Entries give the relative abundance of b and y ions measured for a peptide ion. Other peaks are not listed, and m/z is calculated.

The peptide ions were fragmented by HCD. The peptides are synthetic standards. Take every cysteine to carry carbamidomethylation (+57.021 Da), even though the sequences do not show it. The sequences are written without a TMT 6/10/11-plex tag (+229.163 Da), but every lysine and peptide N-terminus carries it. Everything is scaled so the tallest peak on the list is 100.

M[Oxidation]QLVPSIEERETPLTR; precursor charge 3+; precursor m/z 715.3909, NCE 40
175.119 100 y_1
243.655 2 y_4^2
276.167 11 y_2
294.179 3 y_5^2
377.206 11 b_1
389.251 3 y_3
436.751 34 y_7^2
486.303 37 y_4
501.272 69 y_8^2
505.264 27 b_2
565.794 2 y_9^2
587.351 31 y_5
618.348 22 b_3
622.336 6 y_10^2
665.852 3 y_11^2
714.378 45 y_12^2
714.890 28 b_10^2
716.394 28 y_6
717.417 23 b_4
763.912 16 y_13^2
820.454 18 y_14^2
829.935 2 b_12^2
872.495 4 y_7
884.484 22 y_15^2
901.501 4 b_6
935.003 1 b_14^2
985.527 6 b_15^2
1001.537 3 y_8
1014.586 1 b_7
1130.580 1 y_9
1272.671 7 b_9
1330.696 1 y_11
1427.749 11 y_12
1428.772 5 b_10

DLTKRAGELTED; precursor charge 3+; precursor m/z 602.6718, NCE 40
134.045 56 y_1
263.087 12 y_2
345.197 100 b_1
364.135 16 y_3
458.281 31 b_2
458.797 38 b_4^2
536.848 16 b_5^2
559.329 12 b_3
600.877 9 b_7^2
665.398 78 b_8^2
721.940 22 b_9^2
731.409 53 y_11^2
772.464 12 b_10^2

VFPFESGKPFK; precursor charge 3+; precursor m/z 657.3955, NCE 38
329.239 100 b_1
376.276 59 y_1
476.307 62 b_2
517.842 11 y_5^2
523.344 7 y_2
561.358 35 y_6^2
573.360 3 b_3
620.397 86 y_3
625.879 10 y_7^2
675.895 36 b_8^2
699.413 12 y_8^2
720.428 6 b_4
747.940 96 y_9^2
797.955 3 b_10^2
821.474 61 y_10^2
849.471 9 b_5
993.524 4 b_7
1034.676 3 y_5
1121.708 6 y_6

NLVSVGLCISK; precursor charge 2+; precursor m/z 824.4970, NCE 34
344.213 70 b_1
376.276 55 y_1
457.297 100 b_2
463.308 58 y_2
556.366 99 b_3
576.392 24 y_3
643.398 62 b_4
736.422 46 y_4
742.466 38 b_5
799.488 31 b_6
849.507 15 y_5
906.528 87 y_6
912.572 20 b_7
1005.596 24 y_7
1072.602 12 b_8
1092.628 67 y_8
1185.686 7 b_9
1191.697 25 y_9
1272.718 7 b_10
1304.781 11 y_10